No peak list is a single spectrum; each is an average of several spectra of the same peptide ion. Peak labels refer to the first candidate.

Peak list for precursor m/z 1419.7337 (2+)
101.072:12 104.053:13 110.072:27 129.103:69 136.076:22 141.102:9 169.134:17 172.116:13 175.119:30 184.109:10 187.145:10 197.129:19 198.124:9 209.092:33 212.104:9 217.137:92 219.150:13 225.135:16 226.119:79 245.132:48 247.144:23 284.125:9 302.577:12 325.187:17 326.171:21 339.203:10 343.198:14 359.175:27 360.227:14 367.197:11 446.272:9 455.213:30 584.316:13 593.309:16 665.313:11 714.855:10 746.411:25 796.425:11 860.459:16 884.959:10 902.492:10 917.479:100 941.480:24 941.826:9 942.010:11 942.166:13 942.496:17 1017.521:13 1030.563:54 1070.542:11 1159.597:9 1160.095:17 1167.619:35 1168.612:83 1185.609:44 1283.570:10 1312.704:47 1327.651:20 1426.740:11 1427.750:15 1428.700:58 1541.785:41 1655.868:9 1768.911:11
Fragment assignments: 175.12 = y1; 446.27 = y4; 746.41 = y8; 860.46 = y9; 917.48 = y10; 1030.56 = y11; 1167.62 = y12; 1327.65 = y13; 1428.70 = y14; 714.86 = y14++; 1541.79 = y15; 1768.91 = y17; 884.96 = y17++; 1168.61 = y22++; 1159.60 = y22-H2O++; 1160.10 = y22-NH3++; 197.13 = b2-CH4SO; 326.17 = int. PVE; 455.21 = int. PVEE; 104.05 = M immonium; 110.07 = H immonium
Peptide call: M[Oxidation]LNKPVEELNIITC[Carbamidomethyl]HLGNGGSVSAIR
Chance of being right: 98%
Explained intensity: 42%
Taxon: Escherichia coli
Residues the ladder does not order: M1-K4, P5-L9, N10-I11, G19-V22, S23-I25

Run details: Source species: Escherichia coli. Precursors were fragmented using HCD.